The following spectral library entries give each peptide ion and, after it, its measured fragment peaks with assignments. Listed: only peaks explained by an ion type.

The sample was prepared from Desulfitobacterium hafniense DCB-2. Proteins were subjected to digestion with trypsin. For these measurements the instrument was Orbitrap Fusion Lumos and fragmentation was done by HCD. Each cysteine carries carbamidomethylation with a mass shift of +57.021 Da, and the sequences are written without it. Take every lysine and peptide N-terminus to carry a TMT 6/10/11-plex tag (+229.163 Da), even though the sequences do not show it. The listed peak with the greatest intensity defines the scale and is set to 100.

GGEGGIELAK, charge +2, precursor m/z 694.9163
230.172 91 intact tag
259.199 6 a1
287.194 14 b1
316.221 6 a2
344.217 12 b2
376.280 46 y1
445.265 22 a3
447.318 36 y2
473.261 33 b3
530.283 16 b4
559.310 10 a5
560.403 32 y3
587.305 50 b5
671.436 5 y4-H2O
672.395 41 a6
685.913 11 prec-H2O++
689.446 27 y4
700.390 40 b6
801.438 22 a7
802.532 6 y5
829.433 100 b7
859.554 8 y6
914.523 12 a8
916.575 22 y7
942.518 47 b8
985.561 5 a9
1013.556 30 b9
1045.619 4 y8
1102.641 9 y9
Confidence: almost certain

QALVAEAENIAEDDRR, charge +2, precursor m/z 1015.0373
175.120 92 y1
230.172 100 intact tag
314.195 11 y2-NH3
330.237 22 a1
331.223 31 y2
358.232 62 b1
401.275 12 a2
429.224 10 y3-NH3
429.270 47 b2
514.361 19 a3
542.355 75 b3
641.424 31 b4
712.460 15 b5
841.505 16 b6
1155.625 10 b9
Confidence: almost certain